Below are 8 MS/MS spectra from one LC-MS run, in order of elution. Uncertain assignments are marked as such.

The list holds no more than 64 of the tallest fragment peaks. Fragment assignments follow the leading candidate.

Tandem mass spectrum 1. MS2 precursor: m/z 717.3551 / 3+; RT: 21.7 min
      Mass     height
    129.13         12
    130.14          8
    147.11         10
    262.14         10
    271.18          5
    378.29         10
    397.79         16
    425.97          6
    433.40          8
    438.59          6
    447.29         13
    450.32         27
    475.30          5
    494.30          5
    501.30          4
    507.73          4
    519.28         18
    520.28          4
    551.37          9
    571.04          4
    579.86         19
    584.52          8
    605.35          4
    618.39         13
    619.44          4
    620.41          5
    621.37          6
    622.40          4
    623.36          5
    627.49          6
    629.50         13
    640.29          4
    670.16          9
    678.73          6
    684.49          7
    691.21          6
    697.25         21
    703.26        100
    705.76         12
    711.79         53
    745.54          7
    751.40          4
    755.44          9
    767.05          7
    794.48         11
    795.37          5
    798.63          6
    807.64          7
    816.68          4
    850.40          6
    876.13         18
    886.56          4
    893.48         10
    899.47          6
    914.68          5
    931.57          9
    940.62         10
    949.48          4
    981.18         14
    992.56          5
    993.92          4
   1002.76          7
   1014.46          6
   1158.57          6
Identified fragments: 147.11 [y1] | 262.14 [y2] | 519.28 [y5] | 618.39 [y6] | 755.44 [y7] | 378.29 [y7++] | 899.47 [y9] | 450.32 [y9++] | 1014.46 [y10] | 507.73 [y10++] | 551.37 [y11++] | 1158.57 [y12] | 579.86 [y12++] | 629.50 [y13++] | 876.13 [y17++] | 940.62 [y18++] | 271.18 [b2] | 794.48 [b6] | 397.79 [b6++] | 893.48 [b7] | 447.29 [b7++] | 992.56 [b8] | 767.05 [b14++] | 129.13 [y1-H2O] | 501.30 [y5-H2O] | 931.57 [y18-H2O++] | 670.16 [y19+++ or y14-H2O++] | 711.79 [p-H2O+++] | 619.44 [y6 isotope] | 795.37 [b6 isotope]
Sequence: [Carbamyl]-VKEHQEVVGSDGSHVGTVDK
Confidence: leaning, 70%
Alternative assignments: -
Precursor neutral mass: 2149.043 Da

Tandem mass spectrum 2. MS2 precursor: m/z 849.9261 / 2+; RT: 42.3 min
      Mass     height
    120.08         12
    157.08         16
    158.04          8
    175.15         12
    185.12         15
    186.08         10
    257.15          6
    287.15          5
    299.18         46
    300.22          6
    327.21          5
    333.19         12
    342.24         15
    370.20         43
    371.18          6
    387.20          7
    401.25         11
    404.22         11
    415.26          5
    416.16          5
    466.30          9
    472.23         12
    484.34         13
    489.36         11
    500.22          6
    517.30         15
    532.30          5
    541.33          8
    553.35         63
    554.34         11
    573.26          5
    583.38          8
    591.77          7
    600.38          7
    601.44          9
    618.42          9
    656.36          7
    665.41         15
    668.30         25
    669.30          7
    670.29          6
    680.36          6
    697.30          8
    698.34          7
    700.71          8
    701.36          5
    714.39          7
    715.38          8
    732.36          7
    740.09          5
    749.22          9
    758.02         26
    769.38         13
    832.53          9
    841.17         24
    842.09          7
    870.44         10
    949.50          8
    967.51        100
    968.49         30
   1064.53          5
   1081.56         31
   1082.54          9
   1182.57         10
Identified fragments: 175.15 [y1] | 466.30 [y3] | 553.35 [y4] | 668.30 [y5] | 769.38 [y6] | 870.44 [y7] | 967.51 [y8] | 484.34 [y8++] | 1081.56 [y9] | 541.33 [y9++] | 1182.57 [y10] | 591.77 [y10++] | 665.41 [y11++] | 758.02 [y13++] | 185.12 [b2] | 299.18 [b3] | 370.20 [b4] | 517.30 [b5] | 618.42 [b6] | 732.36 [b7] | 949.50 [y8-H2O] | 1064.53 [y9-NH3] | 532.30 [y9-H2O++] | 656.36 [y11-H2O++] | 500.22 [b5-NH3] | 600.38 [b6-H2O] | 601.44 [b6-NH3] | 714.39 [b7-H2O] | 715.38 [b7-NH3] | 342.24 [a4] | 489.36 [a5] | 157.08 [y1-H2O or a2] | 841.17 [p-H2O++] | 120.08 [Imm-F] | 371.18 [b4 isotope] | 554.34 [y4 isotope] | 669.30 [y5 isotope] | 968.49 [y8 isotope] | 1082.54 [y9 isotope]
Sequence: ALNAFTNPTTN[Deamidated]SYKR
Confidence: tentative, 50%
Alternative assignments: AINAFTNPTTN[Deamidated]SYKR (tentative, 50%)
Precursor neutral mass: 1697.838 Da

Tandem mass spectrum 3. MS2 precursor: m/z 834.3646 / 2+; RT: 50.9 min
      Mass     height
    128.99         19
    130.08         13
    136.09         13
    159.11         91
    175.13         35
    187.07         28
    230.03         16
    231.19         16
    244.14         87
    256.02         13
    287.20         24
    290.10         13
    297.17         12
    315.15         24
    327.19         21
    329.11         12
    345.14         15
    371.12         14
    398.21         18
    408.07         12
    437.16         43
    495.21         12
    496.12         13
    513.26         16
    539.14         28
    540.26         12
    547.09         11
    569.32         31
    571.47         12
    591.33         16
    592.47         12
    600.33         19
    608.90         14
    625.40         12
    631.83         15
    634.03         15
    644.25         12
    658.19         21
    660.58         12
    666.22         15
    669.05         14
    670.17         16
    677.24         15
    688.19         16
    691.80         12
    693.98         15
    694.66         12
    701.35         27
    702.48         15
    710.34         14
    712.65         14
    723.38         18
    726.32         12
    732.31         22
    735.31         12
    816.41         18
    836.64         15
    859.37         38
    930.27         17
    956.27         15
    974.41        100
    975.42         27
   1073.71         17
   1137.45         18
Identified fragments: 175.13 [y1] | 290.10 [y2] | 437.16 [y3] | 600.33 [y4] | 701.35 [y5] | 859.37 [y7] | 974.41 [y8] | 1137.45 [y9] | 569.32 [y9++] | 187.07 [b2] | 244.14 [b3] | 315.15 [b4] | 297.17 [b4-H2O] | 398.21 [b5-H2O] | 513.26 [b6-H2O] | 159.11 [a2] | 287.20 [a4] | 677.24 [y11++ or b7-NH3] | 136.09 [Imm-Y] | 702.48 [y5 isotope] | 975.42 [y8 isotope]
Sequence: SVGATDYN[Deamidated]GTTYFDR
Confidence: confident, 99%
Alternative assignments: -
Formula: C72H102N18O28; Precursor error: +2.1 ppm; Bonds covered: 11 of 14; Precursor neutral mass: 1666.715 Da

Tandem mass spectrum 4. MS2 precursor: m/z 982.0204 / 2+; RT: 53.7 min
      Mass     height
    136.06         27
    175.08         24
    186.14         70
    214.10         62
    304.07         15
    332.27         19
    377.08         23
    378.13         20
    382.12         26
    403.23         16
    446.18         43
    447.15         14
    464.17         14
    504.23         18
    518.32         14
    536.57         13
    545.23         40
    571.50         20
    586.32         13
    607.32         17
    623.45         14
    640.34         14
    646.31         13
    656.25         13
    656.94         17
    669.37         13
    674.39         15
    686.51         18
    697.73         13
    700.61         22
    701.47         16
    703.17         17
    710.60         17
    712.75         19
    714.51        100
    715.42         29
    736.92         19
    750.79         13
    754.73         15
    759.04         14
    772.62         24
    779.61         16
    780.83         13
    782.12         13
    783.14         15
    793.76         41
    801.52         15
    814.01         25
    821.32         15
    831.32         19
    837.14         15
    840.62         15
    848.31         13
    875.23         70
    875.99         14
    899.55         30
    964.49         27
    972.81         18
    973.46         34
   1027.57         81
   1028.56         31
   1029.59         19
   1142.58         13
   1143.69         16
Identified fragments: 175.08 [y1] | 304.07 [y2] | 403.23 [y3] | 504.23 [y4] | 714.51 [y6] | 899.55 [y8] | 1027.57 [y10] | 1142.58 [y11] | 656.94 [y13++] | 700.61 [y14++] | 793.76 [y16++] | 875.23 [y17++] | 214.10 [b2] | 377.08 [b3] | 464.17 [b4] | 446.18 [b4-H2O] | 545.23 [b5-H2O] | 186.14 [a2] | 964.49 [a10] | 973.46 [p-NH3++] | 136.06 [Imm-Y] | 715.42 [y6 isotope] | 1028.56 [y10 isotope]
Sequence: NVYSVSAVDGAGKPLTVER at M+1
Confidence: confident, 99%
Alternative assignments: -
Formula: C85H140N24O29; Bonds covered: 13 of 18; Protein match: PDZ domain-containing protein (N4G62_18260, A0ABU5LW54); Location: 83-101; Precursor neutral mass: 1962.026 Da (M+1 peak)

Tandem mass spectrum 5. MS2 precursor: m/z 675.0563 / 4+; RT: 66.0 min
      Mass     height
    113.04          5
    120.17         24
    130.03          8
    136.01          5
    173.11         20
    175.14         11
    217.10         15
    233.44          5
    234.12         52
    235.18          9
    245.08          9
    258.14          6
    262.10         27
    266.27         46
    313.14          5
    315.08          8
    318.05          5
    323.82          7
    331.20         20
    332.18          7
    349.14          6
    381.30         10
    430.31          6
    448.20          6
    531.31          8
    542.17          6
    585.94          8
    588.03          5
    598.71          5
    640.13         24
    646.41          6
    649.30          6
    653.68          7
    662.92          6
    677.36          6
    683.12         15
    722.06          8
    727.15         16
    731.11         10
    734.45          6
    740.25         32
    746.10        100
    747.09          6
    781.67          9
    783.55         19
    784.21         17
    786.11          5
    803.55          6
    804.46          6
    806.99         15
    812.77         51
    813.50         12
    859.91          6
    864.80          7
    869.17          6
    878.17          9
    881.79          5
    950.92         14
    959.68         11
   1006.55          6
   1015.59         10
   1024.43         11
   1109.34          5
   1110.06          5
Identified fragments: 175.14 [y1] | 430.31 [y3] | 531.31 [y4] | 266.27 [y4++] | 646.41 [y5] | 323.82 [y5++] | 381.30 [y6++] | 731.11 [y11++] | 878.17 [y13++] | 1024.43 [y15++] | 683.12 [y15+++] | 746.10 [y17+++] | 783.55 [y18+++] | 262.10 [b2] | 349.14 [b3] | 245.08 [b2-NH3] | 331.20 [b3-H2O] | 234.12 [a2] | 640.13 [y14+++ or b15-H2O+++] | 812.77 [y12++ or y19+++] | 950.92 [y14-NH3++ or y14-H2O++] | 959.68 [y14++ or b15-H2O++] | 120.17 [Imm-F] | 136.01 [Imm-Y]
Sequence: NFSIGMEYMYHQYRDDDTRVR at M+1
Confidence: fairly confident, 95%
Alternative assignments: -
Formula: C116H170N34O37S2; Bonds covered: 11 of 20; Precursor neutral mass: 2696.196 Da (M+1 peak)

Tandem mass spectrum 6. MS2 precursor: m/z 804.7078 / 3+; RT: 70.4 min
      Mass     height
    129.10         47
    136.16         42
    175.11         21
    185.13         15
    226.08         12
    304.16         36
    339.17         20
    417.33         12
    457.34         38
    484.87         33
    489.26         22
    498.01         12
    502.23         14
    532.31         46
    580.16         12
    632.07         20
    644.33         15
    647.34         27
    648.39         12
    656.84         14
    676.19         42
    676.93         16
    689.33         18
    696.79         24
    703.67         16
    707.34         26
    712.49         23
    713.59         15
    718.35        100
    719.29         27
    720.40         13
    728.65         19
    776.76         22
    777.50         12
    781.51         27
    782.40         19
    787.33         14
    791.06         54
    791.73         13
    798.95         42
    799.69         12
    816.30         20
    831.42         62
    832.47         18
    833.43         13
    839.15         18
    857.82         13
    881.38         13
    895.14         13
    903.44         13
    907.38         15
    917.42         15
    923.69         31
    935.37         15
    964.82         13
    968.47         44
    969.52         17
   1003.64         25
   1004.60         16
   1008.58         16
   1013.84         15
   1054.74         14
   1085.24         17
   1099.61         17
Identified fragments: 175.11 [y1] | 304.16 [y2] | 532.31 [y4] | 647.34 [y5] | 718.35 [y6] | 831.42 [y7] | 968.47 [y8] | 484.87 [y8++] | 1099.61 [y9] | 632.07 [y10++] | 696.79 [y11++] | 781.51 [y13++] | 895.14 [y15++] | 923.69 [y16++] | 1003.64 [y17++] | 1085.24 [y18++] | 907.38 [b8] | 656.84 [b11++] | 791.06 [b13++] | 1054.74 [b18++] | 226.08 [b2-NH3] | 136.16 [Imm-Y] | 648.39 [y5 isotope] | 832.47 [y7 isotope] | 969.52 [y8 isotope]
Sequence: KNYC[Carbamidomethyl]GNIGLEYMHIADVEER at M+1
Confidence: confident, 99%
Alternative assignments: -
Formula: C103H159N29O34S2; Bonds covered: 16 of 19; Precursor neutral mass: 2411.102 Da (M+1 peak)

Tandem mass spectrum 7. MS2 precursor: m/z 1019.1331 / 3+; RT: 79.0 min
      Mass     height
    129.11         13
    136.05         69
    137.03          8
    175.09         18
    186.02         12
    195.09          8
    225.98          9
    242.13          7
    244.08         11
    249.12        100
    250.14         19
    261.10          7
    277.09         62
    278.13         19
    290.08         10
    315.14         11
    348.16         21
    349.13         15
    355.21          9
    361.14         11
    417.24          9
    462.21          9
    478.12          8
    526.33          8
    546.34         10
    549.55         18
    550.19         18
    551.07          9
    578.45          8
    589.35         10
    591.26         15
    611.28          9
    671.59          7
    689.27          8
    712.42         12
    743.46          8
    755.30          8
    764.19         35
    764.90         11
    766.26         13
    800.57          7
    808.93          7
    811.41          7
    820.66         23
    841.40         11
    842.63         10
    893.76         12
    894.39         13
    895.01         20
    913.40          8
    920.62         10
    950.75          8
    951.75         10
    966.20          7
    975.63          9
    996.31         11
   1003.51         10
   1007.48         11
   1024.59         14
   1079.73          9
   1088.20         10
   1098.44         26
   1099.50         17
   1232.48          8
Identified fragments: 175.09 [y1] | 290.08 [y2] | 361.14 [y3] | 611.28 [y5] | 712.42 [y6] | 841.40 [y7] | 1098.44 [y9] | 820.66 [y14++] | 894.39 [y15++] | 950.75 [y16++] | 1088.20 [y18++] | 1232.48 [y21++] | 277.09 [b2] | 348.16 [b3] | 462.21 [b4] | 591.26 [b5] | 1007.48 [b9] | 811.41 [y14-H2O++] | 249.12 [a2] | 764.19 [y13++ or b13++] | 136.05 [Imm-Y] | 1099.50 [y9 isotope]
Sequence: IYANEGAC[Carbamidomethyl]QFLFLKGNEPC[Carbamidomethyl]ETSYADR at M+2
Confidence: tentative, 45%
Alternative assignments: IYANEGAC[Carbamidomethyl]QFLFLKGDQPC[Carbamidomethyl]ETSYADR at M+2 (tentative, 40%); IYANEGAC[Carbamidomethyl]QFLFLKGN[Deamidated]EPC[Carbamidomethyl]ETSYADR at M+1 (doubtful, 10%)
Precursor neutral mass: 3054.377 Da (M+2 peak)

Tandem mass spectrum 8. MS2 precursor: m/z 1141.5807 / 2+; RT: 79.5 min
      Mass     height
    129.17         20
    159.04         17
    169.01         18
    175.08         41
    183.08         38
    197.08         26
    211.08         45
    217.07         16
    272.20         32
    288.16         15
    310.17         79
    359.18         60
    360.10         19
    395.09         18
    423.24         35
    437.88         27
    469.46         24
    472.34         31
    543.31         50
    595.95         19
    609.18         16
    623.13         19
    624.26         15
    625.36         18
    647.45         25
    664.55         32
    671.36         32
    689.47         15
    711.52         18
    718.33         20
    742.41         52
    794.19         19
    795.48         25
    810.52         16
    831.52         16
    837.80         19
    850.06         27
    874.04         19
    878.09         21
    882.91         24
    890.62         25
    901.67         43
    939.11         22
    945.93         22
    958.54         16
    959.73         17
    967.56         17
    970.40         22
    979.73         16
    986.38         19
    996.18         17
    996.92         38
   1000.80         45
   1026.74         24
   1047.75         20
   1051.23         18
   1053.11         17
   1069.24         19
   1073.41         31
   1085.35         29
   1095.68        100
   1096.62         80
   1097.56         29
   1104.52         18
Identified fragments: 175.08 [y1] | 288.16 [y2] | 359.18 [y3] | 472.34 [y4] | 543.31 [y5] | 671.36 [y6] | 742.41 [y7] | 1095.68 [y10] | 211.08 [b2] | 310.17 [b3] | 423.24 [b4] | 625.36 [b6] | 986.38 [b9] | 183.08 [a2] | 360.10 [y3 isotope] | 1096.62 [y10 isotope]
Sequence: LPVLSDDDMAEPQQAQAIAIR at M+1
Confidence: confident, 99%
Alternative assignments: -
Formula: C97H161N27O34S; Bonds covered: 13 of 20; Precursor neutral mass: 2281.147 Da (M+1 peak)

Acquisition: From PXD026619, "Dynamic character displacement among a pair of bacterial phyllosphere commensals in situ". The study covers Rhizobium sp. Leaf68 and Sphingomonas sp. Leaf257. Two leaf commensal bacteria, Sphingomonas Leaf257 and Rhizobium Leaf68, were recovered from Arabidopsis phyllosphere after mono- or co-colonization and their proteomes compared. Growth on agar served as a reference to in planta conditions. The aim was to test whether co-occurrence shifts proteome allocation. The digesting enzyme was trypsin. Instrument = Orbitrap Fusion; fragmentation = HCD. Fragment tolerance: 0.5 m/z.